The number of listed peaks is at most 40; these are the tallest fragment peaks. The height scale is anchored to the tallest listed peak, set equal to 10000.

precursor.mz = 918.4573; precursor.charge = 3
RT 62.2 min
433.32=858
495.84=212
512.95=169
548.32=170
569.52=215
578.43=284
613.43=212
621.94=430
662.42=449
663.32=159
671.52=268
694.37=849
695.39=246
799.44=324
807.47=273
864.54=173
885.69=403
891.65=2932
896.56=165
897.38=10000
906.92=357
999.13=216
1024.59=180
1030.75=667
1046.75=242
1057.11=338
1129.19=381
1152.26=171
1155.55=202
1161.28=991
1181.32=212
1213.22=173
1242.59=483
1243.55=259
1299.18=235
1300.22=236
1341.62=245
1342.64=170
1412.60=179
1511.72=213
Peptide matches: {"(tmt)-VSYDLGSGM(ox)ASVVSNQNHNDGK(tmt)": "very strong"}
Modifications: a TMT 6/10/11-plex tag on the N-terminus, oxidation on M9 and a TMT 6/10/11-plex tag on K22
Elemental formula: C109[13C]8H187N31[15N]2O41S
Mass error: +0.3 ppm
Intensity explained: 30%
Taxon: Homo sapiens
Measured neutral mass: 2752.350 Da
Order taken from the database: V1-D4, S7-V12, S14-N17, G21-K22
Labelled peaks: 433.32 (y2); 548.32 (y3); 662.42 (y4); 799.44 (y5); 1242.59 (y9); 621.94 (y9++); 1341.62 (y10); 671.52 (y10++); 1030.75 (y18++); 694.37 (b4); 807.47 (b5); 864.54 (b6); 1511.72 (b13); 1046.75 (b18++); 1161.28 (b20++); 663.32 (y4 iso1); 695.39 (b4 iso1); 1243.55 (y9 iso1); 1342.64 (y10 iso1)

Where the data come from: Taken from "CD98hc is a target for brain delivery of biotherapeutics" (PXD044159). Source organism: Homo sapiens. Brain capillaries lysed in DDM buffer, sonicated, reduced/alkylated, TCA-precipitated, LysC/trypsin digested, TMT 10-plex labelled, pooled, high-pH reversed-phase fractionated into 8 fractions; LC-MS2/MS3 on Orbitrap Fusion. Protein digestion was performed with trypsin. For these measurements the instrument was Orbitrap Fusion and fragmentation was done by CID. Expect fragment mass errors of up to 0.5 m/z.